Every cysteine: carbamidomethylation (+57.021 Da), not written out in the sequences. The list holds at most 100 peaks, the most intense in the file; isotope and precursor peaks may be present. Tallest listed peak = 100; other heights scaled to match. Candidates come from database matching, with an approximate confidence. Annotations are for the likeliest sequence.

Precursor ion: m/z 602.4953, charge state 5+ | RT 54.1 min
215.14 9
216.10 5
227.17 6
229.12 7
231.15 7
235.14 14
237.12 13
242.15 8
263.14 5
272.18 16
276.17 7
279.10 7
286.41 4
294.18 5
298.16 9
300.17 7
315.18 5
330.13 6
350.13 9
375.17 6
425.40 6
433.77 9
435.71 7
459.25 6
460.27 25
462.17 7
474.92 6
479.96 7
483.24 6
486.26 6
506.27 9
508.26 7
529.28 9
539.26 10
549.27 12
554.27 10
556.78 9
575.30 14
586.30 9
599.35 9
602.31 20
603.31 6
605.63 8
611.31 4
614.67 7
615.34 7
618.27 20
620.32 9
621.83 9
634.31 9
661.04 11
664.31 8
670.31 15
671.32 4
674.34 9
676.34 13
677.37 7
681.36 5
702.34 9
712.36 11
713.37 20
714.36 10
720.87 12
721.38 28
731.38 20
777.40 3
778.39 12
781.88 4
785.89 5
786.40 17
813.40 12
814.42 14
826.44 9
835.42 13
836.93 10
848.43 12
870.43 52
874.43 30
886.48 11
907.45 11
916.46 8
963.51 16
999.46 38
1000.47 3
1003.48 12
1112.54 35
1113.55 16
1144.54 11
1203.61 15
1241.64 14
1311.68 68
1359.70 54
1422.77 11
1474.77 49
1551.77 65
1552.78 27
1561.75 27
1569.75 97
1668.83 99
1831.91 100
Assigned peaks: y3 = 460.27, y4 = 575.30, y5 = 676.34, y6 = 813.40, y7 = 870.43, y7²⁺ = 435.71, y8 = 999.46, y9 = 1112.54, y9²⁺ = 556.78, y11 = 1311.68, y12²⁺ = 720.87, y13 = 1569.75, y14 = 1668.83, y15 = 1831.91, y15²⁺ = 916.46, y15³⁺ = 611.31, b2 = 300.17, b6 = 777.40, b7 = 848.43, b20³⁺ = 778.39, y12-NH3²⁺ = 712.36, y13-H2O = 1551.77, y15-H2O²⁺ = 907.45, a2 = 272.18, internal NT = 216.10, internal VE = 229.12, internal YV-CO = 235.14, internal YV = 263.14, internal YD = 279.10, internal WK = 315.18, internal EEA = 330.13, internal YDA = 350.13, y8 M+1 = 1000.47, y9 M+1 = 1113.55, y13-H2O M+1 = 1552.78
Peptide: IWKYDAANNTYVEEAKLEGHTDWVR
Estimated probability: 99%
Chemical formula: C136H198N36O42
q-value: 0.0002
From protein: Protein transport protein SEC13 (SEC13, Q5AEF2)
Protein positions: 186-210
Organism: Candida albicans
Neutral mass: 3007.440 Da

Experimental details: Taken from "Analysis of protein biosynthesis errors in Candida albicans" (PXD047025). Sample species: Candida albicans. Glass-bead lysis, then 12% SDS-PAGE with 8 gel fractions per lane and in-gel tryptic digestion. C18 nanoLC with a 92 min gradient on a Q Exactive, DDA top-10 HCD. Reinjections used exclusion lists of the most abundant peptides. Recorded for this sample: strain: T0; genotype: wild type; material: cells; medium: YPD; time: exponential phase (OD 1.0-1.5). The protease used was trypsin. Acquisition was done on Q Exactive.